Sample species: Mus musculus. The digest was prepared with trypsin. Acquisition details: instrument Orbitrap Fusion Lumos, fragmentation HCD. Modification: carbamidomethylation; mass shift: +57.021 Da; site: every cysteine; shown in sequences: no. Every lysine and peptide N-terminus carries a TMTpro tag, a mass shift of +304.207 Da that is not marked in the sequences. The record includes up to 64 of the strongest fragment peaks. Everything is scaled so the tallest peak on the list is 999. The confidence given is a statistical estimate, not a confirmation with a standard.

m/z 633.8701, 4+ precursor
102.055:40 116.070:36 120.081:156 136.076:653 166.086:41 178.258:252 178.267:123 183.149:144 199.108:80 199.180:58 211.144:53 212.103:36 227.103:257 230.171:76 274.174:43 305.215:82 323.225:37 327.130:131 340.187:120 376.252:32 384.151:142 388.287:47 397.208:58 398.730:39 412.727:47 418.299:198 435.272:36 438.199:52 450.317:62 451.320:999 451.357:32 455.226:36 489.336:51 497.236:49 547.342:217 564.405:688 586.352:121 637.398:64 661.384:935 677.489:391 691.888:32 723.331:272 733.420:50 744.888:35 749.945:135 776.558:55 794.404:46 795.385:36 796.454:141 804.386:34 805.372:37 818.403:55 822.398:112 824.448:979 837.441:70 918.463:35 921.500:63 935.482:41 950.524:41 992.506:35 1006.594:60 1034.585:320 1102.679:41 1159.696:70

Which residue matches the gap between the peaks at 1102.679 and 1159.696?
Gap 57.017: glycine (G), residue mass 57.021.

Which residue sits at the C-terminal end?
Lysine, K.

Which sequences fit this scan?
LENYPIPELGPNDVLLK - confident, 99%

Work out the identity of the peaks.
immonium E = 102.055; immonium Y = 136.076; PI-CO internal = 183.149; PE-CO internal = 199.108; PI internal = 211.144; PN internal = 212.103; PE internal = 227.103; intact tag = 305.215; PND internal = 327.130; IPE internal = 340.187; GPND internal = 384.151; PELG internal = 397.208; b1+ = 418.299; y1+ = 451.320; b2+ = 547.342; y2+ = 564.405; b3+ = 661.384; y3+ = 677.489; y11++ = 749.945; y4+ = 776.558; a4+ = 796.454; b4+ = 824.448; b5+ = 921.500; a6+ = 1006.594; b6+ = 1034.585; y7+ = 1102.679; y8+ = 1159.696

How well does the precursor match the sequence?
That is an error of +0.7 ppm, since the calculated m/z is 633.8697.